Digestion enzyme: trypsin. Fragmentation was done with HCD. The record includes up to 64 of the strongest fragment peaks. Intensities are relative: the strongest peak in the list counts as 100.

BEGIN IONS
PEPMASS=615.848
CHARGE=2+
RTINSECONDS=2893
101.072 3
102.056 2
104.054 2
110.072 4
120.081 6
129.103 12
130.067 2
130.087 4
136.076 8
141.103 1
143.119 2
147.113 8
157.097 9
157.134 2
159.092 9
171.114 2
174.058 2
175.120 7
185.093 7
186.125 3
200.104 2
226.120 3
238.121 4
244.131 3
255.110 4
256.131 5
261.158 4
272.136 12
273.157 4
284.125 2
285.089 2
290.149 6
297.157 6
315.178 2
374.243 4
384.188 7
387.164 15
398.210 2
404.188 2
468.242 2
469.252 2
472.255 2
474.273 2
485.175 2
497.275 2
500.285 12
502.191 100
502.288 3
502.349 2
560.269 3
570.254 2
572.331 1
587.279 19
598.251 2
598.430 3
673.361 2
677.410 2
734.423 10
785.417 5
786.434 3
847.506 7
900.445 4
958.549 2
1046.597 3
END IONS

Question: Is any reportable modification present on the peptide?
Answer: Negative.

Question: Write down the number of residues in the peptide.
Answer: 12 residues long.

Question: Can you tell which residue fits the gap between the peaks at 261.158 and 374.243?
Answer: The gap comes to 113.085. The residue that fits is leucine or isoleucine (L/I), residue mass 113.084.

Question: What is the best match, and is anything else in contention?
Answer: SPAQIGGFVLNK - 99%

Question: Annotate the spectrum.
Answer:
y1-H2O	129.10
y7	734.42
a2	157.10
y1	147.11
b4	384.19
y8	847.51
b2	185.09
imm F	120.08
int PAQ	297.16
b3	256.13
y2	261.16
y1-NH3	130.09
y3	374.24
b3-H2O	238.12
y2-NH3	244.13
imm Q	101.07
y10	1046.60
y9-NH3	958.55
y6	677.41
int FVLN	474.27
b5	497.28
y11²⁺	572.33

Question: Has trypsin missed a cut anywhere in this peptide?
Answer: Zero missed sites.

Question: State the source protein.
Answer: Import motor subunit, mitochondrial (SSC1, P0CS90), residues 139 to 150.

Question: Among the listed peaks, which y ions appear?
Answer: y1, y2, y3, y6, y7, y8, y10 and y11.

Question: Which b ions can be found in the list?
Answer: b2, b3, b4 and b5.